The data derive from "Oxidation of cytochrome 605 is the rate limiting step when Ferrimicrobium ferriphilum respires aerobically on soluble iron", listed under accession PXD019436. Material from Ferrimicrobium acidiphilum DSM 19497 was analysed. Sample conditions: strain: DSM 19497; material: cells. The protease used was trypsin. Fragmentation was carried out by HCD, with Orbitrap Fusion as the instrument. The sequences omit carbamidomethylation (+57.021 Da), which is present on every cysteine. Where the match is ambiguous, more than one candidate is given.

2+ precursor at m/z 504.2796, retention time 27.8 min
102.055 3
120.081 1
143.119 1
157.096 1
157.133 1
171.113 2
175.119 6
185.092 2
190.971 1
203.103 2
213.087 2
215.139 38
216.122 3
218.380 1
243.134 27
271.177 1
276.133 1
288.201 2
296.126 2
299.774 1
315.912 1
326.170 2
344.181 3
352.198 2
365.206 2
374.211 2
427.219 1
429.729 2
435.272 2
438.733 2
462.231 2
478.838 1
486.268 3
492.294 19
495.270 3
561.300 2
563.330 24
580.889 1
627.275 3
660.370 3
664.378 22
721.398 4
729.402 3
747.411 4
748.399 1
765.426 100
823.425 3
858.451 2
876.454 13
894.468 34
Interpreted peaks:
- y1+ +R, 175.119
- y2+ +L, 288.201
- y3+ +F, 435.272
- y4+ +G, 492.294
- y5+ +A, 563.330
- y6+ +T, 664.378
- y7+ +T, 765.426
- y8+ +E, 894.468
- b2+ +IE, 243.134
- b3+ +T, 344.181
- y2-NH3+, 271.177
- y7-H2O+, 747.411
- y7-NH3+, 748.399
- y7-H2O++, 374.211
- y8-H2O+, 876.454
- y8-H2O++, 438.733
- b3-H2O+, 326.170
- b4-H2O+, 427.219
- a2+, 215.139
- prec-H2O++, 495.270
- internal TT-H2O, 185.092
- internal TT, 203.103
- internal AGF, 276.133
- immonium E, 102.055
- immonium F, 120.081
Ranked matches:
1. IETTAGFLR	99%
Modifications: none | Molecular formula: C45H74N12O14 | Calculated mass: 1006.5447 Da | Error: -0.1 ppm | Bonds covered: 8 of 8 | Protein: 3-phosphoshikimate 1-carboxyvinyltransferase (aroA1, A0A0D8FSU7) | Location: 344-352 | Organism: Ferrimicrobium acidiphilum | Precursor neutral mass: 1006.545 Da | Order not shown by the fragments: none